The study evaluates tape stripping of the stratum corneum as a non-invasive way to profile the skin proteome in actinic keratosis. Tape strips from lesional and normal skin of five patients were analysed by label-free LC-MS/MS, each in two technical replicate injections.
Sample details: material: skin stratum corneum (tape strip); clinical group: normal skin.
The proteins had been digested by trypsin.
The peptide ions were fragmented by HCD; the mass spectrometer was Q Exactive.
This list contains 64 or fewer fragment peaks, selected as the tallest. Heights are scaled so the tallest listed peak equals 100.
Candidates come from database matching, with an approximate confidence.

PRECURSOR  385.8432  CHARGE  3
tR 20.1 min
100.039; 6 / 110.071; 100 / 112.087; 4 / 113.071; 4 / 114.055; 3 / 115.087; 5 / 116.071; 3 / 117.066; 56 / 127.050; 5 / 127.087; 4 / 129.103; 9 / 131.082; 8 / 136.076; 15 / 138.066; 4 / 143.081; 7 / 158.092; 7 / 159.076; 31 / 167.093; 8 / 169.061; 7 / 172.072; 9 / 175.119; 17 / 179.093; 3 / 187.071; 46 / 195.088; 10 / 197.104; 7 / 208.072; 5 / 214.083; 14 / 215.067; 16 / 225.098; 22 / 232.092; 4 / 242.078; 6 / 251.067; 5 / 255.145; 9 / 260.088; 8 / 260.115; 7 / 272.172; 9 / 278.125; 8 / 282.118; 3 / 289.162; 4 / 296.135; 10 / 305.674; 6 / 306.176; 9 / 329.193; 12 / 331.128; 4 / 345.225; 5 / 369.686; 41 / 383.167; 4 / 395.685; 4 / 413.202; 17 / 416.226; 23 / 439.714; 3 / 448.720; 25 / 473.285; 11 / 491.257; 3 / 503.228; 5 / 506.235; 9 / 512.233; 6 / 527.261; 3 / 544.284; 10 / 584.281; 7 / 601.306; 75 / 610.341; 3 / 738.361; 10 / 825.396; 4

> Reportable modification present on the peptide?
Yes, list carbamidomethylation on the N-terminus.

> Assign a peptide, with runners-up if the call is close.
(+57.02)-SDASHGQSGPR
Conf.: 90%
Not ruled out: nothing close

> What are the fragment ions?
110.071 -> imm(H), 112.087 -> imm(R-NH3), 117.066 -> a1, 131.082 -> int(AS-CO), 158.092 -> y1-NH3, 159.076 -> int(AS), 167.093 -> int(HG-CO), 175.119 -> y1, 187.071 -> int(DA), 195.088 -> int(HG), 197.104 -> int(SH-CO), 225.098 -> int(SH), 232.092 -> a2, 242.078 -> b2-H2O, 255.145 -> y2-NH3, 260.088 -> b2, 272.172 -> y2, 278.125 -> int(ASH-H2O), 282.118 -> int(SHG), 296.135 -> int(ASH), 329.193 -> y3, 331.128 -> b3, 369.686 -> y7²⁺, 413.202 -> y8²⁺, 416.226 -> y4, 439.714 -> y9-H2O²⁺, 448.720 -> y9²⁺, 506.235 -> y10²⁺, 527.261 -> y5-NH3, 544.284 -> y5, 584.281 -> y6-NH3, 601.306 -> y6, 738.361 -> y7, 825.396 -> y8

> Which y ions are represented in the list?
y1, y2, y3, y4, y5, y6, y7, y8, y9 and y10.

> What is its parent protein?
Filaggrin (FLG, P20930), residues 1528 to 1538.

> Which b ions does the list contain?
b2 and b3.

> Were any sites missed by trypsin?
No, none.